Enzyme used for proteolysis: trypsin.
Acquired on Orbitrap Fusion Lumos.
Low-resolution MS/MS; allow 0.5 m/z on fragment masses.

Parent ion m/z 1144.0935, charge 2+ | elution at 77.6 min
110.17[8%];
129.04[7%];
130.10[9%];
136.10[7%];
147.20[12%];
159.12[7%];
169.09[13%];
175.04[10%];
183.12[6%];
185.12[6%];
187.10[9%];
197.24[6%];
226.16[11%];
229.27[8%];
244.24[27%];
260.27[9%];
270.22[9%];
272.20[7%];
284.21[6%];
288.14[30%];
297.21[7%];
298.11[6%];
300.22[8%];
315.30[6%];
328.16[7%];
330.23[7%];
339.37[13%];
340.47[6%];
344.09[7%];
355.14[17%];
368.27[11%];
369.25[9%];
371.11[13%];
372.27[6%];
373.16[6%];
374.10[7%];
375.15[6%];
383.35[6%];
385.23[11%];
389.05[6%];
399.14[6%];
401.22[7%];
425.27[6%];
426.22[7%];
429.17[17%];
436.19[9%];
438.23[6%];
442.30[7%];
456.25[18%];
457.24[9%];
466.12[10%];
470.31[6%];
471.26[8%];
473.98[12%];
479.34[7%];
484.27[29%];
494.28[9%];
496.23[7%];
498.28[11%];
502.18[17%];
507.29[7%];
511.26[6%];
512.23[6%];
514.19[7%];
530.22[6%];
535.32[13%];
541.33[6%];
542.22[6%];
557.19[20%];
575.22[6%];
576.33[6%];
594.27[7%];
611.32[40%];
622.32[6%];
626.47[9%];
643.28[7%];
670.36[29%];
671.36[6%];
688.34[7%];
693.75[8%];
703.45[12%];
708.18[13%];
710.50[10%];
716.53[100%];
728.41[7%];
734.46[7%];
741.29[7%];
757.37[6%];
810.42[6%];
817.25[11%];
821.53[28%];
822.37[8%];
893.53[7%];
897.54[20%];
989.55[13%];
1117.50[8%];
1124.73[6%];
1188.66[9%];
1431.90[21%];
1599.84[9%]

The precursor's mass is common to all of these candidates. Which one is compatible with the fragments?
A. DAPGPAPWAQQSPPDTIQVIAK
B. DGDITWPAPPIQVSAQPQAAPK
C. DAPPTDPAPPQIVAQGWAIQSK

B, DGDITWPAPPIQVSAQPQAAPK. Matched b and y ions stand at 5 for A, 16 for B and 3 for C.

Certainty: 99%
Assigned peaks:
130.10: y1-NH3
147.20: y1
159.12: immonium W
226.16: y2-H2O
244.24: y2
260.27: a3
270.22: b3-H2O
288.14: b3
297.21: y3-H2O
315.30: y3
368.27: y4-H2O
383.35: b4-H2O
401.22: b4
484.27: b5-H2O
502.18: b5
611.32: y6
670.36: b6-H2O
688.34: b6
716.53: y14 2+
757.37: a7
810.42: y8
893.53: y17 2+
897.54: y9
1124.73: y11
1431.90: y14
1599.84: y16